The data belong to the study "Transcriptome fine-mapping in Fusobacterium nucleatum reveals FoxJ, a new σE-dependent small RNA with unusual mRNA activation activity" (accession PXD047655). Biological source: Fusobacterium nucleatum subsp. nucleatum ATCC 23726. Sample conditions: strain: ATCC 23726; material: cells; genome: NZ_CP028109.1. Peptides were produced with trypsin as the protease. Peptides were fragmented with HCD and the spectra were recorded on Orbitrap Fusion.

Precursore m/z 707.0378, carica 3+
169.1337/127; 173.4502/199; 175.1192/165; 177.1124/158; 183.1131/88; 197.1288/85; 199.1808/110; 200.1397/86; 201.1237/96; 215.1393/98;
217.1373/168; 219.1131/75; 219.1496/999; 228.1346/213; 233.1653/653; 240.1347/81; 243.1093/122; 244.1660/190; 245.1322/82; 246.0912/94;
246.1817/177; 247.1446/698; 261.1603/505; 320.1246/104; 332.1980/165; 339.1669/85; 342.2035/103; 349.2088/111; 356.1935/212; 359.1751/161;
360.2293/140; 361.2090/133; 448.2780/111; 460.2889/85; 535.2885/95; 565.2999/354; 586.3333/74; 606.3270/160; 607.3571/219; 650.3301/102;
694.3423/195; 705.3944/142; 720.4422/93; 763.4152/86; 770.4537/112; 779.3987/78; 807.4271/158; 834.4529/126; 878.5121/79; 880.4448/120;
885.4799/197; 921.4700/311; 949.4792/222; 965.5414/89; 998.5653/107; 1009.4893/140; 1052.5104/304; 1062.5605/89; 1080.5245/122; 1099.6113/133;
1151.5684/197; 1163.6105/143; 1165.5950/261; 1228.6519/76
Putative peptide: LNQIGSLTETLDAIEM[Oxidation]AKR
Probability correct: 0.90
Formula: C89H155N25O32S
Monoisotopic mass: 2118.0991 Da
Matched intensity: 20%
Bonds covered: 9 of 18
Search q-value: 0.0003
Order not fixed by the main ion series: L1-N2, I4-E9, E15-K18
Marked peaks: y8 949.4792 | b2 228.1346 | b3 356.1935 | y8-CH4SO 885.4799 | y1 175.1192 | y10 1163.6105 | y10-CH4SO 1099.6113 | y7 834.4529 | y7-CH4SO 770.4537 | y9-CH4SO 998.5653 | y5 650.3301 | y9 1062.5605 | a2 200.1397 | y6 763.4152 | b3-NH3 339.1669 | y11-CH4SO 1228.6519 | y5-CH4SO 586.3333
Looks chimeric with: LFAAETAMEVTTK, 2+, precursor 706.36. Ions: b2 261.1603 | b3 332.1980 | y3 349.2088 | y4 448.2780 | y7 779.3987 | y8 880.4448 | y9 1009.4893 | y10 1080.5245 | y11 1151.5684